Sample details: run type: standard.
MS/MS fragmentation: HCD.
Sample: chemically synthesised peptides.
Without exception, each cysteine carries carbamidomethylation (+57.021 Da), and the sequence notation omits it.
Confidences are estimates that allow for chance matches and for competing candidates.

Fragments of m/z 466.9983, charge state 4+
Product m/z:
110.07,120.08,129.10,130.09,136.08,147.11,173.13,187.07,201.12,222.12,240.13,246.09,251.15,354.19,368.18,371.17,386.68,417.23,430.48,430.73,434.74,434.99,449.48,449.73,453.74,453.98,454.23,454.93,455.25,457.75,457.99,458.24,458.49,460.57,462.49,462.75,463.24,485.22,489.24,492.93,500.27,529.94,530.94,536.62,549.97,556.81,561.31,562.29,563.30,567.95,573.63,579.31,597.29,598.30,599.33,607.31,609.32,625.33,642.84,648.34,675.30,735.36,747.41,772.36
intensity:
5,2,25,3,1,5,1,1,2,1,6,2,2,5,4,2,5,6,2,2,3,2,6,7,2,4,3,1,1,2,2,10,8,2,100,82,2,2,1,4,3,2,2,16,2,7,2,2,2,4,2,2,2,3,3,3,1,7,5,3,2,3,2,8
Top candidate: EKMNIHIVKPGENNNK (confidence 99%)
Chemical formula: C79H133N25O25S | Share of listed intensity explained: 76% | Bonds covered: 11 of 15 | Measured neutral mass: 1863.964 Da
Fragment annotation: {"y1+": 147.11, "y4+": 489.24, "y6+": 675.30, "y7+": 772.36, "y7++": 386.68, "y9++": 500.27, "y10++": 556.81, "y11++": 625.33, "y11+++": 417.23, "y12+++": 454.93, "y13+++": 492.93, "y14+++": 536.62, "y15+++": 579.31, "y15++++": 434.74, "b15+++": 573.63, "y1-H2O+": 129.10, "y1-NH3+": 130.09, "b2-H2O+": 240.13, "b3-H2O+": 371.17, "b4-H2O+": 485.22, "b5-H2O+": 598.30, "b6-H2O+": 735.36, "b6-H2O++": 368.18, "prec-H2O++++": 462.49, "prec-NH3++++": 462.75, "internal-GE": 187.07, "internal-MN": 246.09, "internal-IH": 251.15, "Imm-H": 110.07, "y15++++ M+1": 434.99}